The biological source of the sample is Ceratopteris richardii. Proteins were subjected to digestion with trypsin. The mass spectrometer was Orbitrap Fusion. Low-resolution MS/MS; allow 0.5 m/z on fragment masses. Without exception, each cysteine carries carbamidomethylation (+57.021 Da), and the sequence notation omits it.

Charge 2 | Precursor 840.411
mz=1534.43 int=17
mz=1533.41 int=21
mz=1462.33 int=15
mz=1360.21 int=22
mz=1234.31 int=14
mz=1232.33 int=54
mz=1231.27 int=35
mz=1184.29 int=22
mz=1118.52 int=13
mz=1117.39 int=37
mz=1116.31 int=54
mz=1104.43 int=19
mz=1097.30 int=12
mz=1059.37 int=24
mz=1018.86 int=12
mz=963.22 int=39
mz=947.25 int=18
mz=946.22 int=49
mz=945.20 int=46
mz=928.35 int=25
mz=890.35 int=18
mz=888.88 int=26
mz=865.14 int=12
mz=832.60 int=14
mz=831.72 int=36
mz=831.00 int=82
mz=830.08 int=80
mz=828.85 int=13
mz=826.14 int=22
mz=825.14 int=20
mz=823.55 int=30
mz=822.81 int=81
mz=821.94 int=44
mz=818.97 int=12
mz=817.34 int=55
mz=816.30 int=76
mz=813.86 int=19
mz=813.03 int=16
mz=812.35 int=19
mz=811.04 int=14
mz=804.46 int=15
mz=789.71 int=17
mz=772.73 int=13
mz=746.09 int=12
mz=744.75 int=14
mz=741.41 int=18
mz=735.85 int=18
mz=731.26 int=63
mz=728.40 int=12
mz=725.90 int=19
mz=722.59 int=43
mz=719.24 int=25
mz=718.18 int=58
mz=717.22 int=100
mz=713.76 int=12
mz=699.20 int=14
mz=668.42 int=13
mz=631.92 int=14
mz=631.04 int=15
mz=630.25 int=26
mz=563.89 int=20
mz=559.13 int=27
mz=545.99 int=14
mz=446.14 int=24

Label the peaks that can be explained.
[(446.14, "y4"), (545.99, "b5-H2O"), (559.13, "y5"), (630.25, "y6"), (699.20, "y7-H2O"), (717.22, "y7"), (718.18, "y7 13C"), (731.26, "y14 2+"), (816.30, "y8"), (831.00, "parent-H2O 2+"), (928.35, "y9-NH3"), (945.20, "b9-H2O or y9"), (946.22, "b9-NH3"), (947.25, "b9-NH3 13C"), (963.22, "b9"), (1059.37, "y10"), (1116.31, "y11"), (1117.39, "y11 13C"), (1231.27, "y12"), (1234.31, "b12"), (1533.41, "b15"), (1534.43, "b15 13C")]

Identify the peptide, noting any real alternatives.
AFTEDGNEVSALEGLK
Reliability: 0.99

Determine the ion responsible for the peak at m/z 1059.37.
The peak at m/z 1059.37 is y10: the last 10 residues (NEVSALEGLK), charge 1+.

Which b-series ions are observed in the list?
b9, b12 and b15.

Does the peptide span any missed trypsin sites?
Count: 0.

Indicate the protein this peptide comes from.
Phenylalanine ammonia-lyase (KP509_35G045000, A0A8T2QGH7), residues 239 to 254.